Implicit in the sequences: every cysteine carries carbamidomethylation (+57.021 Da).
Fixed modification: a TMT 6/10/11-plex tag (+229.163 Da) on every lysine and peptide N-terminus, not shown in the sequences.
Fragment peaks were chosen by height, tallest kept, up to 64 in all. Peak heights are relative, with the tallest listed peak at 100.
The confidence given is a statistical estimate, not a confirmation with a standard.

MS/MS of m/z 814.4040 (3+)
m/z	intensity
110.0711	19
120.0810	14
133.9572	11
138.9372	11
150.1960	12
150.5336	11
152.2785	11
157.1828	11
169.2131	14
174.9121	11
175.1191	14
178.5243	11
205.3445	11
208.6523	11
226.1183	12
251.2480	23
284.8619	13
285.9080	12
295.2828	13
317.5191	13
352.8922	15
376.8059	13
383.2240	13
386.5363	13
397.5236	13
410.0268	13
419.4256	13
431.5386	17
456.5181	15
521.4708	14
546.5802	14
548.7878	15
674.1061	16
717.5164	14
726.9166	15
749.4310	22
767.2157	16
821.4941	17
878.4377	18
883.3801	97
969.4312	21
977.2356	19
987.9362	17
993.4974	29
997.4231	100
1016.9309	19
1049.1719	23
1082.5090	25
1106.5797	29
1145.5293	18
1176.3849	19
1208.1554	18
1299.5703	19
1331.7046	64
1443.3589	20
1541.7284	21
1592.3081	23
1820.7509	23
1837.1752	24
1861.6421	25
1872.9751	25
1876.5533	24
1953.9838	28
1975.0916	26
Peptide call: CGYSADNIPQLEDISNFLR
Match probability: 90%
Modifications: only the fixed ones
Chemical formula: C103[13C]4H166N27[15N]O35S
Precursor mass error: +0.2 ppm
Intensity explained: 30%
Cleavages seen: 7 of 18
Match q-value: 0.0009
Source protein: phenylalanine 4-monooxygenase (MGAL_10B034355, A0A8B6G0G5)
Taxon: Mytilus galloprovincialis
Residues the ladder does not order: C1-D6, P9-Q10, E12-D13, I14-L18
Labelled peaks: imm F at 120.0810, y1 at 175.1191, y6 at 749.4310, b6 at 883.3801, a7 at 969.4312, y8 at 993.4974, b7 at 997.4231, y9 at 1106.5797, y11 at 1331.7046

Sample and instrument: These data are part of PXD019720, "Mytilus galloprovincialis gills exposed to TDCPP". Organism: Mytilus galloprovincialis. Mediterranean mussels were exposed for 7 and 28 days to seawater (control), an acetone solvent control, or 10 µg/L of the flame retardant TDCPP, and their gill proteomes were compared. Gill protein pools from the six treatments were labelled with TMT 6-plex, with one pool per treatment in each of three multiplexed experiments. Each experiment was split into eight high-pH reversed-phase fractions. Experimental condition: run type: fraction series; material: gills; mixed conditions: control, solvent control (acetone) and TDCPP 10 µg/L at 7 and 28 days; extract: high pH reversed-phase peptide fraction; fraction: fraction 5. Cleavage enzyme: trypsin. MS/MS acquired on LTQ Orbitrap Elite.